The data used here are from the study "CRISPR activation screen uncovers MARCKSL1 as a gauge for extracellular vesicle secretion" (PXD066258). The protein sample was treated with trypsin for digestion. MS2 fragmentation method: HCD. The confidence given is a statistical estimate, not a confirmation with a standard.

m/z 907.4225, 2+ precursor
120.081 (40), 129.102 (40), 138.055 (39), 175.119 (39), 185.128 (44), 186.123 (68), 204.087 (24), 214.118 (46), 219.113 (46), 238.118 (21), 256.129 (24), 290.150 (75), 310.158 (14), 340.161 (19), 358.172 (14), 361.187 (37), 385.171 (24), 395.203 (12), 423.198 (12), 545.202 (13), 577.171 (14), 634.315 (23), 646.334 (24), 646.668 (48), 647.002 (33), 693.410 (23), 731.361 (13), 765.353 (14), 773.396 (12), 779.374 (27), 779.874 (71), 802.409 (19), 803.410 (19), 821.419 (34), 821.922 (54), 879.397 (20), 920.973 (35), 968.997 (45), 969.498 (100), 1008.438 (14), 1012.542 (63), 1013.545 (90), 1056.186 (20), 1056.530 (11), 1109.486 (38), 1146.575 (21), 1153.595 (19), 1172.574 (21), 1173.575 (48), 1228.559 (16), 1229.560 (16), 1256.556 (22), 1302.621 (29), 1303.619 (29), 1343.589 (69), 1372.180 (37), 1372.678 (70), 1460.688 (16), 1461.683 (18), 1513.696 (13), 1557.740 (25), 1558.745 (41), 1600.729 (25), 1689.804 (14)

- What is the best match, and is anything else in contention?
  NVSGISFTENMGSSQQK
Reliability: 99%

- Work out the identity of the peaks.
  imm. F 120.08
y1-H2O 129.10
a2 186.12
b2 214.12
b4-H2O 340.16
b4 358.17
y6 634.32
y7 765.35
y8 879.40
y9 1008.44
y10 1109.49
y11 1256.56
y12 1343.59
y14 1513.70
y15 1600.73

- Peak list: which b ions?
  b2 and b4.

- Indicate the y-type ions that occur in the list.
  y6, y7, y8, y9, y10, y11, y12, y14 and y15.